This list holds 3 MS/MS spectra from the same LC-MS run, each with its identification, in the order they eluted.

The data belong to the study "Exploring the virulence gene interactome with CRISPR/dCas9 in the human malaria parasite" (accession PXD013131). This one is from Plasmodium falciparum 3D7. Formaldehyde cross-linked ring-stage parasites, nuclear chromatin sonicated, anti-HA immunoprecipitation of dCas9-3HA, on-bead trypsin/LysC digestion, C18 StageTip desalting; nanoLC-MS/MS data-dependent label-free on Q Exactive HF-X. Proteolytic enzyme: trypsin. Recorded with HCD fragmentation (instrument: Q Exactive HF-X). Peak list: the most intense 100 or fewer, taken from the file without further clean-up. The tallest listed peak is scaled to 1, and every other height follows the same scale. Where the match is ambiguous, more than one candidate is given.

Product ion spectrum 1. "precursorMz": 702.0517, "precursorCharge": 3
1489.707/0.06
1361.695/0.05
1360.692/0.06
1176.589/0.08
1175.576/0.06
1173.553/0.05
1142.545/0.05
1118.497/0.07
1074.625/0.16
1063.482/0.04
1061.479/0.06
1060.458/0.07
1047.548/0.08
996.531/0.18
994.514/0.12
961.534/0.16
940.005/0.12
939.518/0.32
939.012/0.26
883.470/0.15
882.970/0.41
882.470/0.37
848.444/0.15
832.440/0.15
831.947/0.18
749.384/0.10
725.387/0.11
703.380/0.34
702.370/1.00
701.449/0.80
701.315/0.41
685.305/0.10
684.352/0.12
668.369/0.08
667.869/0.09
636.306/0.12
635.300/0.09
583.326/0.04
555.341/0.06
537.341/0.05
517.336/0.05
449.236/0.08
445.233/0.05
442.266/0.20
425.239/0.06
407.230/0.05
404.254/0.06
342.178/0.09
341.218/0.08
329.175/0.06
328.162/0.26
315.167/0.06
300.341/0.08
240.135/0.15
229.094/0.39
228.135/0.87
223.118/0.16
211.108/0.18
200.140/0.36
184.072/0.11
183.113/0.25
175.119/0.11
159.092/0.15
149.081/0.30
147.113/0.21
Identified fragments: 147.11 -> y1, 404.25 -> y3, 517.34 -> y4, 667.87 -> y11^2, 725.39 -> y12^2, 831.95 -> y14^2, 882.47 -> y15^2, 939.01 -> y16^2, 228.14 -> b2, 341.22 -> b3, 442.27 -> b4, 211.11 -> b2-NH3, 425.24 -> b4-NH3, 200.14 -> a2, 315.17 -> int. TNV, 668.37 -> y11^2 isotope, 882.97 -> y15^2 isotope, 883.47 -> y15^2 2nd isotope, 939.52 -> y16^2 isotope
Sequence: LNITNVDAYRDLQAIEKK (strong, 90%)
Mods: none | Molecular formula: C92H154N26O30 | Backbone bonds with an ion: 8 of 17 | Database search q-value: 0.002 | Species: Plasmodium falciparum | Precursor neutral mass: 2103.133 Da | Residues the ladder does not order: L1-N2, N5-V6, A8-A14, E16-K17

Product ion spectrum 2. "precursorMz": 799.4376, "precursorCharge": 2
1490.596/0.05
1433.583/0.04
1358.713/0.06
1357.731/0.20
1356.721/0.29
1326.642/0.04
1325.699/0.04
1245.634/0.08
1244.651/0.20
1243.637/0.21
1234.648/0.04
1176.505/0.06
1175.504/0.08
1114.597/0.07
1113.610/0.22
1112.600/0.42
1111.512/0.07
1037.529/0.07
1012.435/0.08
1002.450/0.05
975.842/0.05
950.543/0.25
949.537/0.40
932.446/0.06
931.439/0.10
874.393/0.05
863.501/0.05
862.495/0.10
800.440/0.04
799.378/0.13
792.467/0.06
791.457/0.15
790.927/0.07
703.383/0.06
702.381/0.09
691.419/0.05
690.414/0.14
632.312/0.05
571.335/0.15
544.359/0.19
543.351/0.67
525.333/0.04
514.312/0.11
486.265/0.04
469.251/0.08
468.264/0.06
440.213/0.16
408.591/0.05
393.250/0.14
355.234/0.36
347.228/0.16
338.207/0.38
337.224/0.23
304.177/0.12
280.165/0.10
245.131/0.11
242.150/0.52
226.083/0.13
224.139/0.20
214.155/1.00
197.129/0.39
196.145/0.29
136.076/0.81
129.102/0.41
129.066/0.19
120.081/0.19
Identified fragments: 347.23 -> y3, 543.35 -> y5, 690.41 -> y6, 791.46 -> y7, 862.50 -> y8, 949.54 -> y9, 1112.60 -> y10, 1243.64 -> y11, 1356.72 -> y12, 242.15 -> b2, 355.23 -> b3, 486.27 -> b4, 129.10 -> y1-H2O, 525.33 -> y5-H2O, 224.14 -> b2-H2O, 337.22 -> b3-H2O, 338.21 -> b3-NH3, 468.26 -> b4-H2O, 469.25 -> b4-NH3, 632.31 -> b5-NH3, 1037.53 -> b9-H2O, 214.16 -> a2, 790.93 -> p-NH3^2, 197.13 -> int. PV, 245.13 -> int. LM, 120.08 -> Imm-F, 136.08 -> Imm-Y, 544.36 -> y5 isotope, 691.42 -> y6 isotope, 792.47 -> y7 isotope, 863.50 -> y8 isotope, 950.54 -> y9 isotope, 1113.61 -> y10 isotope, 1244.65 -> y11 isotope, 1357.73 -> y12 isotope
Sequence: QILMYSATFPVTVK (very strong, 99%)
Mods: none | Molecular formula: C75H120N16O20S | Backbone bonds with an ion: 9 of 13 | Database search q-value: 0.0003 | Species: Plasmodium falciparum | Precursor neutral mass: 1596.861 Da | Residues the ladder does not order: Q1-I2, P10-V11, T12-K14

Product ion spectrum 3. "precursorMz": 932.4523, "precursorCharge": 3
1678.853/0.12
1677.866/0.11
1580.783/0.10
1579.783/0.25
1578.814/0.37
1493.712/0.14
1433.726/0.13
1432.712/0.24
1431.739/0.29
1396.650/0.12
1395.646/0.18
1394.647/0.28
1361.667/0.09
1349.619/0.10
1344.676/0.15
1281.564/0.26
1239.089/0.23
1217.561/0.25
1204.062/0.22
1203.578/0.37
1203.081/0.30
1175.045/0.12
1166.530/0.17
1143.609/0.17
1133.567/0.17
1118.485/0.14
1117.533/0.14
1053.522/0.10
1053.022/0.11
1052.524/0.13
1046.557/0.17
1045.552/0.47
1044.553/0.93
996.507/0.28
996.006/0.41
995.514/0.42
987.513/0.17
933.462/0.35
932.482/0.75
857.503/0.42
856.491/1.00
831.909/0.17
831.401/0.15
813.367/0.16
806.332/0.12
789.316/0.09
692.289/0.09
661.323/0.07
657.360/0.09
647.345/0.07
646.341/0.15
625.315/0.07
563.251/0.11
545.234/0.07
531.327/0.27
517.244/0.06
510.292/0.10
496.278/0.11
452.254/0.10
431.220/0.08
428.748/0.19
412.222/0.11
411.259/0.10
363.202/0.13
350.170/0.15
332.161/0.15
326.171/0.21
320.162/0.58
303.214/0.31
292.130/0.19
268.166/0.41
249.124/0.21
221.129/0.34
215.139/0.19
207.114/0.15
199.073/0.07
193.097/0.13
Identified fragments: 303.21 -> y2, 531.33 -> y4, 646.34 -> y5, 856.49 -> y7, 428.75 -> y7^2, 987.51 -> y8, 1044.55 -> y9, 1143.61 -> y10, 1344.68 -> y12, 1431.74 -> y13, 1578.81 -> y14, 1677.87 -> y15, 995.51 -> y18^2, 1052.52 -> y19^2, 1203.08 -> y22^2, 320.16 -> b3, 563.25 -> b6, 692.29 -> b7, 806.33 -> b8, 1118.49 -> b11, 1217.56 -> b12, 545.23 -> b6-H2O, 789.32 -> b8-NH3, 292.13 -> int. GYA, 326.17 -> int. PLD, 412.22 -> int. PTNV, 647.35 -> y5 isotope, 1045.55 -> y9 isotope, 1046.56 -> y9 2nd isotope, 1053.02 -> y19^2 isotope, 1053.52 -> y19^2 2nd isotope, 1203.58 -> y22^2 isotope
Sequence: VGYAGDENPTNVFSSNVGMPLDLDRK (very strong, 99%)
Mods: none | Molecular formula: C120H187N33O42S | Backbone bonds with an ion: 16 of 25 | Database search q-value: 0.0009 | Species: Plasmodium falciparum | Precursor neutral mass: 2794.335 Da | Residues the ladder does not order: V1-Y3, G5-D6, P9-N11, S15-N16, P20-L21, L23-D24, R25-K26